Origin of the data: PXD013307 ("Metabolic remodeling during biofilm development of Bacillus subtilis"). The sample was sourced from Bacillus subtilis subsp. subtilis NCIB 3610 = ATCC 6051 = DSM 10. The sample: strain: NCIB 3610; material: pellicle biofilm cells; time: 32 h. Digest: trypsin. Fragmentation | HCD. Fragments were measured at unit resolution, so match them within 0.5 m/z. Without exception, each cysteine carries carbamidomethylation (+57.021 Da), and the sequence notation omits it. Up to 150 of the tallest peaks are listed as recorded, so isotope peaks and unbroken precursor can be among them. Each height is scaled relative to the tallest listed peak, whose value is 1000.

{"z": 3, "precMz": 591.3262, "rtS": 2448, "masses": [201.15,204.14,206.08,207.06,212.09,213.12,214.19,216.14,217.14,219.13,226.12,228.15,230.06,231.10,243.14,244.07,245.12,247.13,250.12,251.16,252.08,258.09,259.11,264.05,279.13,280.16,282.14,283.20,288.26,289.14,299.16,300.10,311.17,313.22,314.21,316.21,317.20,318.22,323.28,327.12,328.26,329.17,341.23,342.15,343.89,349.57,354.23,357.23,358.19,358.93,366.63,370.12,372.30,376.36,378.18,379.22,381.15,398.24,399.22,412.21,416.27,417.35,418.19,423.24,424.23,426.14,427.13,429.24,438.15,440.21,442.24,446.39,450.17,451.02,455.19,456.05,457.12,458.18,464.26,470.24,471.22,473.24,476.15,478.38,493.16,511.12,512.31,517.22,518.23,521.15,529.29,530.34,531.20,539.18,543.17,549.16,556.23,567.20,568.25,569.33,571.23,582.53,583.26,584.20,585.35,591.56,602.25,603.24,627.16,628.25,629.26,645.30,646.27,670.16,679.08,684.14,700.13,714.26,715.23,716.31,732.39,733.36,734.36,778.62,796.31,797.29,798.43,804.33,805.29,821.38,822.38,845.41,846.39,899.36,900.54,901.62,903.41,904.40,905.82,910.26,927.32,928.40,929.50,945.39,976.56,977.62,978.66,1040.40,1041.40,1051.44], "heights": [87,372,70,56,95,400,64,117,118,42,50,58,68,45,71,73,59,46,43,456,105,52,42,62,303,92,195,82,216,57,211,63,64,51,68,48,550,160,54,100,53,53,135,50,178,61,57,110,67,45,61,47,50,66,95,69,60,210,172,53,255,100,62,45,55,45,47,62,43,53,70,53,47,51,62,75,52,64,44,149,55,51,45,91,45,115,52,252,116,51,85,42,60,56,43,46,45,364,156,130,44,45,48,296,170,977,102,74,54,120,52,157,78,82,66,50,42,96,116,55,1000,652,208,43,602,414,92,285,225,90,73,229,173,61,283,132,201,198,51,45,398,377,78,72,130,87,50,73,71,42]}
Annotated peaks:
732.39  y7+
796.31  b7+
317.20  y3+
927.32  b8+
204.14  y2+
567.20  b5-NH3+
584.20  b5+
804.33  b15-H2O++
416.27  y4+
517.22  y5+
845.41  y8+
299.16  y3-H2O+
645.30  y6+
568.25  b5-NH3+ isotope
470.24  b4+
341.23  b3+ or b6++
976.56  y9+
628.25  b11++ or y6-NH3+
518.23  y5+ isotope
417.35  y4+ isotope
977.62  y9+ isotope
646.27  y6+ isotope
1040.40  b9+
228.15  b2+
471.22  b4+ isotope
Assignment: KVLENPDMISQTVLGK [99%]
Matched intensity: 33% | Bond coverage: 11 of 15 | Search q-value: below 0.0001 | Source protein: Flotillin-like protein FloA (floA, P54466) | Position in protein: 192-207 | Residues the ladder does not order: K1-V2, L3-E4, P6-D7, G15-K16